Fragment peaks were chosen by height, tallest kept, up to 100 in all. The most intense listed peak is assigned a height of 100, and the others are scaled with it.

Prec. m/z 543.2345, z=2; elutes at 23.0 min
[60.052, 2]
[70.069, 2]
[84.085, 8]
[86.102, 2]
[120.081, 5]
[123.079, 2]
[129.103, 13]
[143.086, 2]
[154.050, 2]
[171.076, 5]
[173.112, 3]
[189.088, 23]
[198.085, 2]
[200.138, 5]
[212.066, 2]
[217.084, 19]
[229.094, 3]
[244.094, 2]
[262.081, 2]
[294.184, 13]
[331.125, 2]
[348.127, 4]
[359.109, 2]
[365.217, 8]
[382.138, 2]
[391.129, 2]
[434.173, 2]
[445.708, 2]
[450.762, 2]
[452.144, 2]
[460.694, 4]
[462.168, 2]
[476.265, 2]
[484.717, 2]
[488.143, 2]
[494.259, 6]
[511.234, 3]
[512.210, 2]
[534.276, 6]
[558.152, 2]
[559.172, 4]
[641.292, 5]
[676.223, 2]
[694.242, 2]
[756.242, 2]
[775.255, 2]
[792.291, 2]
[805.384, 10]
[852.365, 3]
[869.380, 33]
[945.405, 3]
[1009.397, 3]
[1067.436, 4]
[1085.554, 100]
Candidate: SENNM(ox)EAKF [secure]
Theoretical neutral mass: 1084.4495 Da
Precursor error: +4.5 ppm
Explained intensity: 41%
Bonds covered: 7 of 8
Species: Homo sapiens
Observed mass: 1084.454 Da
Order taken from the database: S1-E2
Ion assignments:
120.081,Imm-F
189.088,a(2)
217.084,b(2)
294.184,y(2)
331.125,b(3)
365.217,y(3)
391.129,int(NM(ox)E)
460.694,b(8)(2+)
462.168,int(NM(ox)EA)
494.259,y(4)
511.234,precursor-CH4SO(2+)
641.292,y(5)
775.255,b(7)-NH3
792.291,b(7)
805.384,y(7)-CH4SO
852.365,y(7)-NH3
869.380,y(7)

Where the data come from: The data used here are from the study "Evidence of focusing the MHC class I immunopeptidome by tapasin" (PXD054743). The biological material was derived from Homo sapiens. The sample: strain: LCL 721.220; material: B-lymphoblast cell line; genotype: HLA-B*44:02 with tapasin; extract: MHC class I immunoaffinity purified peptides, acid eluted; fraction: 1. The peptides went into the measurement without being digested by a protease. Spectra were acquired on TripleTOF 5600.